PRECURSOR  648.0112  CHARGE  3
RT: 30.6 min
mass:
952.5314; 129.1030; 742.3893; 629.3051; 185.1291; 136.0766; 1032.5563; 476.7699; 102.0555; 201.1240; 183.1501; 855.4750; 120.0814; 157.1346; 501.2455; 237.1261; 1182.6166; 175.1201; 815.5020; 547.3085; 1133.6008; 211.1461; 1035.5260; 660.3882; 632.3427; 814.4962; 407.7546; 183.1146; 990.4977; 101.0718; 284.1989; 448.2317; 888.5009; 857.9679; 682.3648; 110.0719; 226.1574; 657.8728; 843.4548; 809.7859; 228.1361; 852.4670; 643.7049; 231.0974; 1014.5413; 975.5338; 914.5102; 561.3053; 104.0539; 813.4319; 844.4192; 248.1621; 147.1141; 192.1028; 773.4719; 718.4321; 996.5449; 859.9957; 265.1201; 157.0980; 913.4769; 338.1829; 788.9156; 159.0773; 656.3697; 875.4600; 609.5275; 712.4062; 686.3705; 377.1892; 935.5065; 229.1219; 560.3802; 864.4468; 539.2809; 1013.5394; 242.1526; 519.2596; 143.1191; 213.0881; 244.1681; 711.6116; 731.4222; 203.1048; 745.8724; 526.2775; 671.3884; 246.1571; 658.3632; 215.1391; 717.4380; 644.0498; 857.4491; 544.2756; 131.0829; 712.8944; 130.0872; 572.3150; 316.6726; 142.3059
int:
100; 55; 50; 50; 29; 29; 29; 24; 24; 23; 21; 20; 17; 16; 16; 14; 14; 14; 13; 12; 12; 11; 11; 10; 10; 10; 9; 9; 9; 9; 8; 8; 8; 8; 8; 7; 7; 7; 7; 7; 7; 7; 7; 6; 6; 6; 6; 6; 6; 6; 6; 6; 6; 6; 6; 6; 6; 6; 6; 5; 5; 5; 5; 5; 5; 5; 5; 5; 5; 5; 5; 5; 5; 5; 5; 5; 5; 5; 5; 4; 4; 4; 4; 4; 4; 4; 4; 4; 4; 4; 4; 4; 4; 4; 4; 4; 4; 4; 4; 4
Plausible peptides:
#1 LAVYNAQTEPLIQYYR (secure)
Calculated monoisotopic mass: 1940.9996 Da; Mass error: +6.3 ppm; Explained intensity: 49%; Source protein: Adenylate kinase (adk, A0A8S0WEI5); Protein positions: 172-187; Precursor neutral mass: 1941.012 Da; Residues the ladder does not order: L1-A2, Y4-N5, T8-E9
Fragment assignments: 101.0718 Q immonium, 102.0555 E immonium, 136.0766 Y immonium, 157.1346 a2, 175.1201 y1, 183.1501 internal-PL-CO, 185.1291 b2, 203.1048 internal-TE-CO, 211.1461 internal-PL, 213.0881 internal-TE-H2O, 231.0974 internal-TE, 242.1526 internal-IQ, 284.1989 b3, 338.1829 y2, 476.7699 y7 2+, 501.2455 y3, 544.2756 b5-NH3, 561.3053 b5, 629.3051 y4, 632.3427 b6, 682.3648 y11-H2O 2+, 742.3893 y5, 844.4192 b8-NH3, 855.4750 y6, 935.5065 y7-NH3, 952.5314 y7, 990.4977 b9, 1182.6166 y9
Probably co-isolated: YTGSDLLVAMAR (2+), giving 246.1571 y2, 265.1201 b2, 448.2317 y4, 660.3882 y6, 773.4719 y7, 888.5009 y8, 975.5338 y9, 1032.5563 y10, 1133.6008 y11

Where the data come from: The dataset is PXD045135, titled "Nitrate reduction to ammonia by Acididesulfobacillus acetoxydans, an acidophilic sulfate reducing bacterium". The sample under study is from Acididesulfobacillus acetoxydans. Experimental condition: strain: DSM 29876; material: cells; medium: anoxic basal medium with glycerol and yeast extract; time: mid-exponential phase; treatment: nitrate as electron acceptor (20 mM nitrate). The digestion used trypsin. Instrument used: Orbitrap Exploris 480. Fragmentation used: HCD.